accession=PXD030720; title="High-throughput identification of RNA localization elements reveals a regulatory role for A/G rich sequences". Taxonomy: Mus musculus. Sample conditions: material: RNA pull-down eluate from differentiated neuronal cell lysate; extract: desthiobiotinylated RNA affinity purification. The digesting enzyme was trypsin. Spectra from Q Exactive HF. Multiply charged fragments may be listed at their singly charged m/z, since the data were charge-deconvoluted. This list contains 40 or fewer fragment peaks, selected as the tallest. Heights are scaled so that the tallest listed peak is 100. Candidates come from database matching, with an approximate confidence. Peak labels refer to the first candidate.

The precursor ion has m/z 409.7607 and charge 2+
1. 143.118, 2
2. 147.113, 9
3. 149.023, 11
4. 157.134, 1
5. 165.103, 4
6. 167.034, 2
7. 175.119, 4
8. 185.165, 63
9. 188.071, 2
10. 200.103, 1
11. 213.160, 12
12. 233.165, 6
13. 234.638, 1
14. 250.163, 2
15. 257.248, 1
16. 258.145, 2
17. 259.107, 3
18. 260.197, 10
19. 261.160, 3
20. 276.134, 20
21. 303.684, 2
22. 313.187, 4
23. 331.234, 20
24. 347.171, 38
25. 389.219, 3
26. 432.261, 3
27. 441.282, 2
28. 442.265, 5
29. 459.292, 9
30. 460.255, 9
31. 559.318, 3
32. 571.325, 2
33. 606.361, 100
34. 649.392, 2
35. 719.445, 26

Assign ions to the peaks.
147.113 y1+ | 185.165 a2+ | 200.103 internal-QA | 213.160 b2+ | 233.165 internal-IF-CO | 260.197 y2+ | 261.160 internal-IF | 276.134 internal-FQ | 303.684 y5++ | 313.187 internal-QAL | 331.234 y3+ | 347.171 internal-FQA | 389.219 internal-IFQ | 441.282 y4-H2O+ | 442.265 y4-NH3+ | 459.292 y4+ | 460.255 internal-IFQA | 559.318 b5+ | 606.361 y5+ | 719.445 y6+

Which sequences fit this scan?
VIFQALK (0.99)